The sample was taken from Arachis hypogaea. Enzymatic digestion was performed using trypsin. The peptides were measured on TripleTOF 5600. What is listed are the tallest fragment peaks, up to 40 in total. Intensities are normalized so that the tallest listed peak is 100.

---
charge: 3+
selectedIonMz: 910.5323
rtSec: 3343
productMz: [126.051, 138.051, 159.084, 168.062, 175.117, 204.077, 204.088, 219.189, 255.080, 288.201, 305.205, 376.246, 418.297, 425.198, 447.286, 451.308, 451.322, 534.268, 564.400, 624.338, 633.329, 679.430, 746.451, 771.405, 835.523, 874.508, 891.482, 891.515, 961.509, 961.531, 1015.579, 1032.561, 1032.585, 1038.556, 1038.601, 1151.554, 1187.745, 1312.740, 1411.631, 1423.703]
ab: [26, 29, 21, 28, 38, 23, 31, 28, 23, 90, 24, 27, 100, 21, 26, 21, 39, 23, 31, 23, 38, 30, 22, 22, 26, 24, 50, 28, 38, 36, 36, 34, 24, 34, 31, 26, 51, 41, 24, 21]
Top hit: (itraq8)-IPAGSLDGLTTIVPALAGVN(deam)IK(itraq8) [90%]
Modified residues: an iTRAQ 8-plex tag on the N-terminus, deamidation on N20 and an iTRAQ 8-plex tag on K22
Monoisotopic mass: 2728.6200 Da
Error: -16.4 ppm
Share of listed intensity explained: 27%
Backbone bonds with an ion: 7 of 21
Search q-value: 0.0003
From protein: Uncharacterized protein (Ahy_A04g017068, A0A445D9V5)
Measured neutral mass: 2728.575 Da
Order taken from the database: P2-G8, L9-V13, P14-A17, G18-V19
Annotation: 418.297 [b1], 1187.745 [y9], 1312.740 [b11-H2O], 451.322 [y1], 1015.579 [b8], 564.400 [y2], 679.430 [y3], 835.523 [y5]